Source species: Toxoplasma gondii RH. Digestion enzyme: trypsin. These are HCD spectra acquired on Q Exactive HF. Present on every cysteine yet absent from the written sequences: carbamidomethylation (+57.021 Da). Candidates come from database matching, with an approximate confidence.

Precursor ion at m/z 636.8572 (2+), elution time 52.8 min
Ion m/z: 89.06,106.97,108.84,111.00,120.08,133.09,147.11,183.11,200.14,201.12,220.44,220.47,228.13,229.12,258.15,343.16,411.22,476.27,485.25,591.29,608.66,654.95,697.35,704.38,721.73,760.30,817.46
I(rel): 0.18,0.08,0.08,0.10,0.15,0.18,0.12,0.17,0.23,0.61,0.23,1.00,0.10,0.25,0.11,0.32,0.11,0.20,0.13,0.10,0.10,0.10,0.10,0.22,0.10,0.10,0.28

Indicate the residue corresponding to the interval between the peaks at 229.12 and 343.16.
The separation is 114.04, consistent with asparagine (N) at residue mass 114.04.

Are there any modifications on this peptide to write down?
Modifications to report: none.

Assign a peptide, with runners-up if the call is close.
DLNLLLDSLEK
ID confidence: 99%
Other candidates: n/a

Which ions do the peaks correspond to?
147.11: y1
476.27: y4
591.29: y5
704.38: y6
817.46: y7
229.12: b2
343.16: b3
258.15: y2-H2O
201.12: a2
200.14: int LN-CO
228.13: int LN